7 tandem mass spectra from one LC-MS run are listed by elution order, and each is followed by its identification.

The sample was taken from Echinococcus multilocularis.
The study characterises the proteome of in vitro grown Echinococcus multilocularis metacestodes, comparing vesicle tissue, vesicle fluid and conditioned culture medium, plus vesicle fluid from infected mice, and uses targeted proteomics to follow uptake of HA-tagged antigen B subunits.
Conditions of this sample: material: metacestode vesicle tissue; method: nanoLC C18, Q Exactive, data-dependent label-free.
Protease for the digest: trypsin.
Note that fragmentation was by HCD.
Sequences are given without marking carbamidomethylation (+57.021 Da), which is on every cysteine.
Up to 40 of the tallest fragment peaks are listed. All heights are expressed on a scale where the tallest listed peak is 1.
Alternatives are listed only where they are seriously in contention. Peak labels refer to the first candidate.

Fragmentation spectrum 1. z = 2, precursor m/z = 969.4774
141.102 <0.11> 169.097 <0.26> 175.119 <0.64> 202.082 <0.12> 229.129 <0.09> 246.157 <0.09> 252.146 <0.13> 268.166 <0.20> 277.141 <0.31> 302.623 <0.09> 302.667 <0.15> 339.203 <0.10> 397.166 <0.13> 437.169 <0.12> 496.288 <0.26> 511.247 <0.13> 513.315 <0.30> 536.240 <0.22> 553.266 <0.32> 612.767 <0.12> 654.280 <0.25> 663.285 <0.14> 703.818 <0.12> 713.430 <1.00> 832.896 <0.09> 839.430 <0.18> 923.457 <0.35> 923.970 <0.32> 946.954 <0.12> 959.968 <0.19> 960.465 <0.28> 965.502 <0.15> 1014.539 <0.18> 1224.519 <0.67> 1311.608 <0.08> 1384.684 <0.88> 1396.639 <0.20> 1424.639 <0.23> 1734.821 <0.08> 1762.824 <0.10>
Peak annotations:
y1 +R	175.12
y2 +A	246.16
y5 +PAV	513.32
y7 +TV	713.43
y9 +WD	1014.54
y13	1384.68
y15++ +HR	839.43
b3 +VCH	397.17
b4 +R	553.27
b10	1224.52
b10++	612.77
b11++ +T	663.29
b12 +V	1424.64
b16	1762.82
y2-NH3	229.13
y5-NH3	496.29
b4-NH3	536.24
b11-H2O++	654.28
b12-H2O++	703.82
a12	1396.64
precursor-H2O++	959.97
precursor-NH3++	960.47
internal PA-CO	141.10
internal PA	169.10
internal VPA	268.17
internal PAVA	339.20
Shortlist:
1. VCHRPSGEWDTVPAVAR at M+1 (0.99)
Residues the ladder does not order: V1-C2, P5-E8, W9-D10, P13-V15

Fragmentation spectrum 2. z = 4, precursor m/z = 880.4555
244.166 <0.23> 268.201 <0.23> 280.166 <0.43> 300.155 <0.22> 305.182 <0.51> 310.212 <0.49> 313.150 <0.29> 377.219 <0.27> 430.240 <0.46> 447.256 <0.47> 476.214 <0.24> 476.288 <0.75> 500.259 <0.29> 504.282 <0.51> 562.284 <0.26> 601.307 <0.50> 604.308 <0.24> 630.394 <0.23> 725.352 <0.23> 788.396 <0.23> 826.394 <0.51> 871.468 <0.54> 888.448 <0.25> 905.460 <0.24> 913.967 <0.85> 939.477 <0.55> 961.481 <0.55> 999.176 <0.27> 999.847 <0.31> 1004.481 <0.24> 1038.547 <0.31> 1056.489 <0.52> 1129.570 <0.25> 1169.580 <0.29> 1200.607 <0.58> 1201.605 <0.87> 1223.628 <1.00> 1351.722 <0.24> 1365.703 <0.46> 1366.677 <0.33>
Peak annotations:
y3 +TGK	305.18
y5 +AA	447.26
y6 +D	562.28
y7 +Y	725.35
y8 +T	826.39
y9 +I	939.48
y10 +V	1038.55
y12 +GQ	1223.63
y13 +K	1351.72
y17++	913.97
y27+++	961.48
y28+++ +L	999.18
y17-NH3++	905.46
b5-H2O	504.28
internal PVL	310.21
internal PTN	313.15
internal PTNY	476.21
internal PTNYK	604.31
Shortlist:
1. EPVPVLPTVHYNMGGVPTNYKGQVITYDAATGK at M+2 (0.85)
Residues the ladder does not order: E1-V5, P7-V16, P17-Y20, G22-Q23, T31-K33

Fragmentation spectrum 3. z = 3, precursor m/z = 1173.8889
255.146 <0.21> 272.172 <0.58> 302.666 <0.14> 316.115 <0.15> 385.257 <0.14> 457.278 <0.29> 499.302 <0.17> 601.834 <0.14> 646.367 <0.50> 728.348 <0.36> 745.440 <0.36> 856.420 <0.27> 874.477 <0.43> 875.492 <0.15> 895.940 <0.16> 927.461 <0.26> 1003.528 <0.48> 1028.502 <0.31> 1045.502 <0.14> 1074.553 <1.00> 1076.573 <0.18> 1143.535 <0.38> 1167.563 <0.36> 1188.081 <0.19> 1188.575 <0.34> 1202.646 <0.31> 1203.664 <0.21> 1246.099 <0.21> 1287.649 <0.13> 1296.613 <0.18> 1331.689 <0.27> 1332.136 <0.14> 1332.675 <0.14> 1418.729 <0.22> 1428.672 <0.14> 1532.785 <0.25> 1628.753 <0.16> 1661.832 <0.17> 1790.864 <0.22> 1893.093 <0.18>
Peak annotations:
y2 +PR	272.17
y3 +L	385.26
y4 +N	499.30
y5 +F	646.37
y6 +V	745.44
y7 +E	874.48
y8 +E	1003.53
y9 +A	1074.55
y10 +K	1202.65
y10++	601.83
y11 +E	1331.69
y12 +S	1418.73
y13 +N	1532.79
y14 +E	1661.83
y15 +E	1790.86
y15++	895.94
y18++ +EAV	1045.50
y21++ +GLD	1188.08
b7	728.35
b8 +Q	856.42
b9 +A	927.46
b10 +T	1028.50
b11 +N(deam)	1143.54
b14 +GLD	1428.67
b16 +EA	1628.75
y2-NH3	255.15
b13-NH3	1296.61
precursor-NH3+++	1167.56
internal DEA	316.12
y21++ iso1	1188.58
Shortlist:
1. KPSTNAEQATN(deam)GLDEAVEENSEKAEEVFNLPR at M+2 (0.90)
Residues the ladder does not order: K1-E7, G12-D14, E15-A16, P31-R32

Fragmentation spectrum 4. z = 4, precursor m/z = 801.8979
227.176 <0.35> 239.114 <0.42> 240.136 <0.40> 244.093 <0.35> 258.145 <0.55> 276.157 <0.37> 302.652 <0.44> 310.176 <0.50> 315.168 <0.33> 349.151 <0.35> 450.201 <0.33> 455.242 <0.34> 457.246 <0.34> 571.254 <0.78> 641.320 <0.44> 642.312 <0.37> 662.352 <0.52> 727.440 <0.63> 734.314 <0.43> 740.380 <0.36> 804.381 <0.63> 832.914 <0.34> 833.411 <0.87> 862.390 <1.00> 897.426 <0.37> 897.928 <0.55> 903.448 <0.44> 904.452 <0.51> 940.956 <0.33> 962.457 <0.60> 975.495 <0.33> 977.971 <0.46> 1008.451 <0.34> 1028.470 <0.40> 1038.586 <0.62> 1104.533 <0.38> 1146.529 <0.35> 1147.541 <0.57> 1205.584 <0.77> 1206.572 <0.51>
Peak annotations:
y2 +YK	310.18
y3 +F	457.25
y8	975.50
y9 +E	1104.53
y10 +T	1205.58
y16++	977.97
b3 +VTN	315.17
b6 +AYI	662.35
y13-H2O++	804.38
y20-NH3++	1206.57
internal NAY	349.15
internal TNAY	450.20
Shortlist:
1. VTNAYILTCNVSLEYEKTEINSGFFYK at M+1 (0.90)
Residues the ladder does not order: V1-N3, A4-I6, L7-V11, S12-K17, I20-F24, Y26-K27

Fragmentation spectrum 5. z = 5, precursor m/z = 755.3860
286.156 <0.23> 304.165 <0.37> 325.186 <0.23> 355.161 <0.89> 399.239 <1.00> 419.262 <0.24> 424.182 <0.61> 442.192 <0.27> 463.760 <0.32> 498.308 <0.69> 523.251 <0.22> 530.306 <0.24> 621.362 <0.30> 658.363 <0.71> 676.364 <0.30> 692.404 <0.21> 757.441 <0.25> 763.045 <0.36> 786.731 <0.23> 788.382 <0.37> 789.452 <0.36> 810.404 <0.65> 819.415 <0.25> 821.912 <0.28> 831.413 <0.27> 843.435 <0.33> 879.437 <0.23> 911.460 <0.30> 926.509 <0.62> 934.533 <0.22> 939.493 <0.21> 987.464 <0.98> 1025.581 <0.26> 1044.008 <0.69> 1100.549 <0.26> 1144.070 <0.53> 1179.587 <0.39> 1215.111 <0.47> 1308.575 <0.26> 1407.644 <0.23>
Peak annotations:
y4	419.26
y6 +QE	676.36
y7 +L	789.45
y8 +H	926.51
y8++	463.76
y9 +V	1025.58
y14++	821.91
y15++ +D	879.44
y17++ +SE	987.46
y18++ +I	1044.01
y19++ +I	1100.55
y20++ +S	1144.07
y20+++	763.05
y21++ +A	1179.59
y21+++	786.73
y22++ +A	1215.11
y22+++	810.40
y23+++ +V	843.44
y25+++ +GF	911.46
b3 +LVW	399.24
b4 +V	498.31
b8	939.49
y6-H2O	658.36
internal VW	286.16
internal VGF	304.17
internal VPQ	325.19
internal PQE	355.16
internal PQES	442.19
Shortlist:
1. LVWVPQESVGFVAASIISEDKDDCVVHLQESGKK at M+3 (0.85)
2. LVWVPQ(deam)ESVGFVAASIISEDKDDCVVHLQESGKK at M+2 (0.15)
Either deamidation, or the instrument picked a heavier isotope.
Residues the ladder does not order: L1-W3, P5-S8, G10-F11, S18-E19, K21-V25, Q29-E30, S31-K34

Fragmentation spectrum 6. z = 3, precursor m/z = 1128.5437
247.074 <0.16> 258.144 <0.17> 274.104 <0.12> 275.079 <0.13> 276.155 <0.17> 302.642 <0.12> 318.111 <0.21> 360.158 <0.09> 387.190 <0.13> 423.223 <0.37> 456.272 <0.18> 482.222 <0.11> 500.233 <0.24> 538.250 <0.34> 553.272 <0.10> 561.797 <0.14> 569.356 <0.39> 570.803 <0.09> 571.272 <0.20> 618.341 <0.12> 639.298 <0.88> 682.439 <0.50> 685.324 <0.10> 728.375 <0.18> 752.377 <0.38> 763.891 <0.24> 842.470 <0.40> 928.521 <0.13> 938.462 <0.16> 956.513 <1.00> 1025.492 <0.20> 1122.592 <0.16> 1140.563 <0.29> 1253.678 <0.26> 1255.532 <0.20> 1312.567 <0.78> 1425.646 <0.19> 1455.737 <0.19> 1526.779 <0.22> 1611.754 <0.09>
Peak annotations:
y2 +EK	276.16
y3 +F	423.22
y4 +D	538.25
y5 +T	639.30
y6 +I	752.38
y7 +W	938.46
y8 +S	1025.49
y11 +GDD	1312.57
y12 +L	1425.65
b3 +RWL	456.27
b4 +L	569.36
b5 +L	682.44
b6 +C	842.47
b7 +N	956.51
b9++ +PS	570.80
b10 +L	1253.68
b12 +SD	1455.74
b12++	728.38
b13 +A	1526.78
b13++	763.89
y2-H2O	258.14
b9-H2O	1122.59
b9-H2O++	561.80
b10-H2O++	618.34
a7	928.52
internal MD	247.07
internal SDA	274.10
internal CN	275.08
internal MDA	318.11
internal IMD	360.16
internal LSDA	387.19
internal PSLSD	500.23
internal PSLSDA	571.27
Shortlist:
1. RWLLLCNPSLSDAIMDALGDDSWITDFEK at M+2 (0.99)
Residues the ladder does not order: R1-L3, P8-S9, S11-D12, I14-A17, G19-D21, E28-K29

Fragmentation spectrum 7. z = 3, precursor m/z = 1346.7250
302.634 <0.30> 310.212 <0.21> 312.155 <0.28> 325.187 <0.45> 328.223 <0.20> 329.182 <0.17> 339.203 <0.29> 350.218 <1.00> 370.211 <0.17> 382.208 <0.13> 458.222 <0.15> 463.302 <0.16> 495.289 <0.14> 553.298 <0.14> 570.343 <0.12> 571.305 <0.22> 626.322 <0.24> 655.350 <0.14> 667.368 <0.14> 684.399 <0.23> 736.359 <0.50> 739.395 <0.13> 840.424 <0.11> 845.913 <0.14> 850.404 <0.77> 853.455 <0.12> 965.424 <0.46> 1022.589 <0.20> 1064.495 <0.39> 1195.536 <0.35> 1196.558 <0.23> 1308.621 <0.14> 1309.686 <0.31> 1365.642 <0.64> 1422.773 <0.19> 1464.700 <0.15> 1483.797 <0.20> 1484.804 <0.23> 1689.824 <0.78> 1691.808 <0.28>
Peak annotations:
y6	736.36
y7 +N	850.40
y8 +D	965.42
y9 +V	1064.50
y10 +M	1195.54
y11 +L	1308.62
y12 +G	1365.64
y13 +V	1464.70
y15 +PQ	1689.82
b3 +LLT	328.22
b5 +LE	570.34
b6 +N	684.40
b9 +PLQ	1022.59
b12 +SEA	1309.69
b13 +I	1422.77
b3-H2O	310.21
b6-NH3	667.37
internal NPL	325.19
internal LQS	329.18
internal PLQ	339.20
internal PQVG	382.21
internal TLEN	458.22
internal PQVGL	495.29
Shortlist:
1. LLTLENPLQSEAIIESLQLQLPQVGLMVDNPYSDVR at M+2 (0.85)
Residues the ladder does not order: L1-T3, L4-E5, P7-Q9, S10-A12, I14-L21, P22-Q23, P31-R36